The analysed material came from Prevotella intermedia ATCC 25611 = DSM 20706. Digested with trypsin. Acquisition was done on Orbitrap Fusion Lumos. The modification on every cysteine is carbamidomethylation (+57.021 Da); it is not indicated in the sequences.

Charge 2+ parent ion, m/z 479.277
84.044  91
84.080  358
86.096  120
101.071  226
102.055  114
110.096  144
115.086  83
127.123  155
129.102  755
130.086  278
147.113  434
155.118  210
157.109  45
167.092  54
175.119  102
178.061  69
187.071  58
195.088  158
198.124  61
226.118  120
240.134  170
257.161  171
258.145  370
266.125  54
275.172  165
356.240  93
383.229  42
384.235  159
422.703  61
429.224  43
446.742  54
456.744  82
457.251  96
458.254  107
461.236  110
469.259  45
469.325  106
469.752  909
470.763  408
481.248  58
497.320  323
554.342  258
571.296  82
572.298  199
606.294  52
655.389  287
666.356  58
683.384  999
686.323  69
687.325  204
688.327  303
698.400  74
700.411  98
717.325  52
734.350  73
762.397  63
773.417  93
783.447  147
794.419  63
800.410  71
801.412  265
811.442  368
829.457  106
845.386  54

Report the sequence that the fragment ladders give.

Precursor m/z 479.277 at 2+ works out to 956.539 Da neutral mass.

y series from the C-terminal end, starting value H2O + H+ (19.018):
y1 147.113: +128.095 = K
y2 275.172: +128.059 = Q
y ion 461.236: +186.064 = a gap, perhaps W, or A + D, or E + G
What remains between the final y ion and the whole peptide (MH+)? 496.31 = a stretch that the mass alone does not identify

b series (read from the N-terminus; start 1.007, a proton):
b ion 384.235: +383.228 = a stretch that the mass alone does not identify
b ion 497.320: +113.085 = L/I
b ion 554.342: +57.022 = G
b ion 683.384: +129.042 = E
b ion 811.442: +128.058 = Q
Whole peptide (MH+, less water) minus the last b ion: 128.09 = K

Partial sequence: (383.228 Da)LGEQK. Read L as L or I.

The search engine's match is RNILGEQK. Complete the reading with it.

RNI weighs 383.228, for the gap of 383.228.
Whole peptide: calculated 956.540 Da, measured 956.539.

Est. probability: 0.99
Fragment assignments: immonium E-H2O 84.044 | immonium K-NH3 84.080 | immonium L/I 86.096 | immonium Q 101.071 | immonium E 102.055 | y1-H2O+ 129.102 | y1-NH3+ 130.086 | y1+ 147.113 | y2-H2O+ 257.161 | y2-NH3+ 258.145 | y2+ 275.172 | a3+ 356.240 | b3+ 384.235 | y4+ 461.236 | a4+ 469.325 | precursor-NH3++ 470.763 | b4+ 497.320 | b5+ 554.342 | a6+ 655.389 | b6-NH3+ 666.356 | b6+ 683.384 | a7+ 783.447 | b7-NH3+ 794.419 | b7+ 811.442